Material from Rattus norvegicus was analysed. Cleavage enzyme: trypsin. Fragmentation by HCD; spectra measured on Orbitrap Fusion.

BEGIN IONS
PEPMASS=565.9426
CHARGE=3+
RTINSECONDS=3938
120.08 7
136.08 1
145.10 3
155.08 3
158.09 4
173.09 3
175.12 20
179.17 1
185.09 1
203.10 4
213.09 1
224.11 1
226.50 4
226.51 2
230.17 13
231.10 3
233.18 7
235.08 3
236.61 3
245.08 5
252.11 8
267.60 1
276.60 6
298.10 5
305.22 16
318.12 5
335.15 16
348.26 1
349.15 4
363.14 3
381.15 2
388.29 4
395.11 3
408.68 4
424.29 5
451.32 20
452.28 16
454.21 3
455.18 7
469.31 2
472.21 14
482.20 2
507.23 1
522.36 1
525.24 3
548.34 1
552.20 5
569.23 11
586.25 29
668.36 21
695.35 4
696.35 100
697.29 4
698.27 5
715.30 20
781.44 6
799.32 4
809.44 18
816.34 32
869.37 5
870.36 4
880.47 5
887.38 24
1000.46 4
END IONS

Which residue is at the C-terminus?
Arginine (R).

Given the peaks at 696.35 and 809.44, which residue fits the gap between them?
For a gap of 113.09, the match is leucine or isoleucine (L/I), with residue mass 113.08.

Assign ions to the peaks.
y1+ = 175.12 | y2+ = 335.15 | y3+ = 472.21 | y3++ = 236.61 | y4+ = 586.25 | y5+ = 715.30 | y6+ = 816.34 | y6++ = 408.68 | y7+ = 887.38 | y8+ = 1000.46 | b1+ = 452.28 | b3+ = 696.35 | b4+ = 809.44 | b5+ = 880.47 | y1-NH3+ = 158.09 | y2-NH3+ = 318.12 | y3-NH3+ = 455.18 | y4-NH3+ = 569.23 | y5-H2O+ = 697.29 | y5-NH3+ = 698.27 | y5-H2O++ = 349.15 | y6-NH3+ = 799.32 | y7-H2O+ = 869.37 | y7-NH3+ = 870.36 | a1+ = 424.29 | a3+ = 668.36 | a4+ = 781.44 | internal-AT-CO = 145.10 | internal-AT-H2O = 155.08 | internal-AT = 173.09 | internal-TE-CO = 203.10 | internal-TE-H2O = 213.09 | internal-NH-CO = 224.11 | internal-TE = 231.10 | internal-DE = 245.08 | internal-NH = 252.11 | internal-HC[Carbamidomethyl] = 298.10 | internal-ENH-H2O = 363.14 | internal-ENH = 381.15 | internal-TENH = 482.20 | immonium F = 120.08 | cleaved tag = 305.22

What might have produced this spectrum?
[TMTpro]-FDELATENHC[Carbamidomethyl]R
Reliability: 99%

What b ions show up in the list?
b1, b3, b4 and b5.

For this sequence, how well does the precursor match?
From the calculated m/z, 565.9408, an error of +3.1 ppm follows.